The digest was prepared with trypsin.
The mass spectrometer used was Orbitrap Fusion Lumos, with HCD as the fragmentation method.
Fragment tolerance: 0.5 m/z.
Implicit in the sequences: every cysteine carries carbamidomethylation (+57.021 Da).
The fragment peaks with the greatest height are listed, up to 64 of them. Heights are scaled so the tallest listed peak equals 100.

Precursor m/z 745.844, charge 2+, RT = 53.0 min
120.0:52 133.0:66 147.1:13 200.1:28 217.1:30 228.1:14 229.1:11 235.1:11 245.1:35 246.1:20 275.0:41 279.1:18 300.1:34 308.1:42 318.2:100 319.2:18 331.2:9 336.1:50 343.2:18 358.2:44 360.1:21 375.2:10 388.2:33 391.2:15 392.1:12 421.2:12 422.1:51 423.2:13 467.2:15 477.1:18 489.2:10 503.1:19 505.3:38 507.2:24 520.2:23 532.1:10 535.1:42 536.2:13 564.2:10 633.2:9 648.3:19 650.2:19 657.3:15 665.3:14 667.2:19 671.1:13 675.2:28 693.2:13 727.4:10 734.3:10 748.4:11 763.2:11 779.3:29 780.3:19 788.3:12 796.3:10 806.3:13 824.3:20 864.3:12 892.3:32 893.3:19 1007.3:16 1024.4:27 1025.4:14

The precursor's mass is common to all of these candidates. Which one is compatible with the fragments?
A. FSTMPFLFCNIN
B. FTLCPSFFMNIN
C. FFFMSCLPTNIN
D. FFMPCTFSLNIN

A

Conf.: near certain
Peak identities:
m/z 133.0: y1
m/z 217.1: b2-H2O
m/z 228.1: y2-H2O
m/z 235.1: b2
m/z 246.1: y2
m/z 308.1: a3
m/z 318.2: b3-H2O
m/z 336.1: b3
m/z 360.1: y3
m/z 467.2: b4
m/z 503.1: y4-NH3
m/z 520.2: y4
m/z 564.2: b5
m/z 650.2: y5-NH3
m/z 667.2: y5
m/z 693.2: b6-H2O
m/z 780.3: y6
m/z 806.3: b7-H2O
m/z 824.3: b7
m/z 1024.4: y8
m/z 1025.4: y8 iso1